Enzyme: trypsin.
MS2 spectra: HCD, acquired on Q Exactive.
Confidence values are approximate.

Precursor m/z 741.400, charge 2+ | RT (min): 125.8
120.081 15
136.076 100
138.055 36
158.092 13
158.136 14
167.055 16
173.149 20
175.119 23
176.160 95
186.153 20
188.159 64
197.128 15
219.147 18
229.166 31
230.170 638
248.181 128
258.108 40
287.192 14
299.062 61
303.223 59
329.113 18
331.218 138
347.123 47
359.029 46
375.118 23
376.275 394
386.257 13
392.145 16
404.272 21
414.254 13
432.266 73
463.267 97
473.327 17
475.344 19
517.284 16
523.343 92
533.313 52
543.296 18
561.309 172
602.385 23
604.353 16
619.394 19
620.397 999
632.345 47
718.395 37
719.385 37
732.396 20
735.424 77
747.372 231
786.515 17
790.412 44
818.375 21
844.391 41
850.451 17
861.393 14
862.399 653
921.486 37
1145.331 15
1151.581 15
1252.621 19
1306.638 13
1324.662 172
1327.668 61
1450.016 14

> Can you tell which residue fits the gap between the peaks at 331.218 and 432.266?
The gap comes to 101.048. The residue that fits is threonine (T), residue mass 101.048.

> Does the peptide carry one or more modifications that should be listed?
Yes, modified as follows: a TMT 6/10/11-plex tag on the N-terminus and a TMT 6/10/11-plex tag on K9.

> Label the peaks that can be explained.
376.275	y(1)
523.343	y(2)
620.397	y(3)
735.424	y(4)
850.451	y(5)
921.486	y(6)
1151.581	y(8)
331.218	b(1)
432.266	b(2)
561.309	b(3)
632.345	b(4)
747.372	b(5)
862.399	b(6)
602.385	y(3)-H2O
718.395	y(4)-NH3
414.254	b(2)-H2O
543.296	b(3)-H2O
844.391	b(6)-H2O
303.223	a(1)
404.272	a(2)
533.313	a(3)
604.353	a(4)
732.396	p-H2O++
120.081	immonium F
230.170	intact tag

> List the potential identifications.
[TMT6plex]-TTEADDPFK[TMT6plex]
P(correct): 99%
Competing matches: -

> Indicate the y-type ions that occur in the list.
y1, y2, y3, y4, y5, y6 and y8.